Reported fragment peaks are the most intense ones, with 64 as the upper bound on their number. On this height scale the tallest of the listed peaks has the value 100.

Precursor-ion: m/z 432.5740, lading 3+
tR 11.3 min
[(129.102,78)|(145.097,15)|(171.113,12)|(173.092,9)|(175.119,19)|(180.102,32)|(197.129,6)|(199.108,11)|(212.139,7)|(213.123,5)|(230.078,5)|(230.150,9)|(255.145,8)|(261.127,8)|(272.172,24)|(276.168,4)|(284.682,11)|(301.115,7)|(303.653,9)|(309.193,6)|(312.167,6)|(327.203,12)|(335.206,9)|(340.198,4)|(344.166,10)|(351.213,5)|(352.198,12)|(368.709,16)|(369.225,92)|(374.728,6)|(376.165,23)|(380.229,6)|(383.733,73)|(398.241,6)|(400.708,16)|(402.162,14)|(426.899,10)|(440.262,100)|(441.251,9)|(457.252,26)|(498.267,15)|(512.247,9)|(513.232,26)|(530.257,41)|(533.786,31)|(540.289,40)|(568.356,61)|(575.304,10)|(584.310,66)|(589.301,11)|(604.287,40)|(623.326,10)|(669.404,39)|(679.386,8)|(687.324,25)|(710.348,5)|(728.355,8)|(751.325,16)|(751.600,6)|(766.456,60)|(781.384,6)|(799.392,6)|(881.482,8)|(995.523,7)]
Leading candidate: KTANDPTKAPPR, 0.99
Elemental formula: C55H94N18O18
Theoretical neutral mass: 1294.6993 Da
Share of listed intensity explained: 68%
Bond coverage: 11 of 11
Neutral mass: 1294.700 Da
Order taken from the database: none
Interpreted peaks: [(175.119, "y1"), (272.172, "y2"), (369.225, "y3"), (440.262, "y4"), (568.356, "y5"), (284.682, "y5++"), (669.404, "y6"), (335.206, "y6++"), (766.456, "y7"), (383.733, "y7++"), (881.482, "y8"), (995.523, "y9"), (498.267, "y9++"), (533.786, "y10++"), (584.310, "y11++"), (230.150, "b2"), (530.257, "b5"), (728.355, "b7"), (255.145, "y2-NH3"), (351.213, "y3-H2O"), (352.198, "y3-NH3"), (276.168, "y5-NH3++"), (374.728, "y7-H2O++"), (575.304, "y11-H2O++"), (212.139, "b2-H2O"), (213.123, "b2-NH3"), (512.247, "b5-H2O"), (513.232, "b5-NH3"), (710.348, "b7-H2O"), (426.899, "precursor-NH3+++"), (145.097, "TA-CO internal"), (171.113, "PT-CO internal"), (173.092, "TA internal"), (199.108, "PT internal"), (230.078, "ND internal"), (301.115, "AND internal"), (309.193, "PTK-H2O internal"), (327.203, "PTK internal"), (398.241, "PTKA internal"), (402.162, "TAND internal")]

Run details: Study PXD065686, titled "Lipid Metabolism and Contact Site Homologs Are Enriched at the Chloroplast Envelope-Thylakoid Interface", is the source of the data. The origin of the sample is Lathyrus oleraceus. Recorded for this sample: material: chloroplast membrane fraction; extract: sucrose gradient membrane fraction, in-gel tryptic digest. Protein cleavage by trypsin. Tandem mass spectra were obtained on Orbitrap Eclipse.